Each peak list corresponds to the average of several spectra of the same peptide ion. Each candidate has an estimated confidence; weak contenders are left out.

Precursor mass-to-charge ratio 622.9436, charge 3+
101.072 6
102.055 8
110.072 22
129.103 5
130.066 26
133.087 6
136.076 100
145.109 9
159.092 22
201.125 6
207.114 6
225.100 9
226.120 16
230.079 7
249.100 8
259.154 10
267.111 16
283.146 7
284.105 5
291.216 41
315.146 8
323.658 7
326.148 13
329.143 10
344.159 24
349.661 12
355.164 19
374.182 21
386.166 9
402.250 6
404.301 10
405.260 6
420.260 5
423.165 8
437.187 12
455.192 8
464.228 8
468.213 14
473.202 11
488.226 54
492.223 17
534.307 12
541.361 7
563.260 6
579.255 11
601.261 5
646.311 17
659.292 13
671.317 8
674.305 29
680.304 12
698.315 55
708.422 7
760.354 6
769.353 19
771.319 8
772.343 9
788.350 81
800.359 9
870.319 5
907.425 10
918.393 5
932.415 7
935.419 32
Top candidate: [+144.1021]-NDNWNFYAPQEHST
Reliability: 99%
PTMs: an iTRAQ 4-plex tag on the N-terminus; Molecular formula: C80[13C]3H111N22[15N]O27; Theoretical neutral mass: 1865.8091 Da; Residues whose order the peaks leave open: H12-T14
Peak identities: y3 (344.159); y4 (473.202); y5 (601.261); y6 (698.315); y6^2+ (349.661); y7 (769.353); y8 (932.415); b1 (259.154); b2 (374.182); b3 (488.226); b4 (674.305); b5 (788.350); b6 (935.419); y1-H2O (102.055); y3-H2O (326.148); y4-H2O (455.192); y6-H2O (680.304); b5-NH3 (771.319); b6-NH3 (918.393); a4 (646.311); a5 (760.354); a6 (907.425); internal HS (225.100); internal PQ (226.120); internal DN (230.079); internal EH-H2O (249.100); internal EH (267.111); internal PQE (355.164); internal PQEH (492.223); internal PQEHS (579.255); immonium Q (101.072); immonium H (110.072); immonium Y (136.076); immonium W (159.092); intact tag (145.109)

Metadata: Species of origin: Plasmodium falciparum. MS2 fragmentation method: HCD.